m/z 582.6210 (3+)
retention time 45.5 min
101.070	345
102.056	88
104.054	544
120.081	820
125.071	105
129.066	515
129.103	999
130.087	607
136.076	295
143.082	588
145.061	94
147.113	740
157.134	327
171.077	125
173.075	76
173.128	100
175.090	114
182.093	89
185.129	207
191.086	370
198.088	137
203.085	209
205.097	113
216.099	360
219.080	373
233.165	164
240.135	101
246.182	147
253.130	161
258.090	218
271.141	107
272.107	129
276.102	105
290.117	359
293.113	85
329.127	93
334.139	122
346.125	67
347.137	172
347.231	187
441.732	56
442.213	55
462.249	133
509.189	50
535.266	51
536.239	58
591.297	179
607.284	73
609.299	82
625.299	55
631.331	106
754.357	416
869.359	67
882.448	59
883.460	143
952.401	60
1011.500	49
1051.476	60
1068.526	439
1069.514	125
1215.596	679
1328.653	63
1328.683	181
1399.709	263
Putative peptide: AGSMALFGEKYEDTVK [high]
PTMs: none
Cleavages seen: 14 of 15
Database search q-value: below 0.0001
Residues whose order the peaks leave open: A1-G2
What each peak is: 101.070 = a(2), 102.056 = imm E, 104.054 = imm M, 120.081 = imm F, 129.066 = b(2), 129.103 = y(1)-H2O, 130.087 = y(1)-NH3, 136.076 = imm Y, 145.061 = int(GS), 147.113 = y(1), 157.134 = int(AL-CO), 175.090 = int(MA-CO), 185.129 = int(AL), 191.086 = int(SM-CO), 198.088 = b(3)-H2O, 203.085 = int(MA), 205.097 = int(FG), 216.099 = b(3), 219.080 = int(SM), 246.182 = y(2), 258.090 = int(GSM-H2O), 272.107 = int(SMA-H2O), 276.102 = int(GSM), 290.117 = int(SMA), 293.113 = int(YE), 329.127 = b(4)-H2O, 334.139 = int(FGE), 346.125 = int(EDT), 347.137 = b(4), 347.231 = y(3), 441.732 = y(7)++, 462.249 = y(4), 509.189 = int(YEDT), 536.239 = int(KYED), 591.297 = y(5), 754.357 = y(6), 882.448 = y(7), 1011.500 = y(8), 1051.476 = y(9)-NH3, 1068.526 = y(9), 1215.596 = y(10), 1328.683 = y(11), 1399.709 = y(12)

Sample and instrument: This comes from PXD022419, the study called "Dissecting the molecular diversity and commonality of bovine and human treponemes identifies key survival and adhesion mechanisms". Cell pellets lysed in SDS/DTT with heating and sonication, FASP digestion with trypsin, desalted; nanoLC on a 50 cm C18 column with a 90 min gradient; Q Exactive data-dependent top-10 HCD. The sample: material: cell pellet. Proteolysis: trypsin. Acquired on Q Exactive.